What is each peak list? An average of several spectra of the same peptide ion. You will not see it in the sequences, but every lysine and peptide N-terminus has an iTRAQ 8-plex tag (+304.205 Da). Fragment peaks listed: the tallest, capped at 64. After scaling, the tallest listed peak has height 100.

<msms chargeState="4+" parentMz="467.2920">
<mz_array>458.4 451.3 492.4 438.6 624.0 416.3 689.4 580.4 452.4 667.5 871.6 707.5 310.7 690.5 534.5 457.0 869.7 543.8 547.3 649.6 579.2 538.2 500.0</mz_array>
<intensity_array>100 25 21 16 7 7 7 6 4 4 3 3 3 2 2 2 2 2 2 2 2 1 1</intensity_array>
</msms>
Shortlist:
- EVSSYLKK [0.99]
Modified residues: only the fixed ones | Calculated mass: 1865.1390 Da | Intensity explained: 40% | Cleavages seen: 5 of 7 | Stretches of unproven order: E1-V2, Y5-L6
Fragment annotation: 310.7 (b3(2+)) | 416.3 (y5(3+)) | 451.3 (y1) | 452.4 (y1 M+1) | 492.4 (b6(2+)) | 580.4 (y4(2+)) | 624.0 (y5(2+)) | 667.5 (y6(2+)) | 689.4 (b4-H2O) | 690.5 (b4-H2O M+1) | 707.5 (b4)

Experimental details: In terms of species, the sample is from Arabidopsis thaliana. Peptides were fragmented with CID. Fragment tolerance: 0.5 m/z.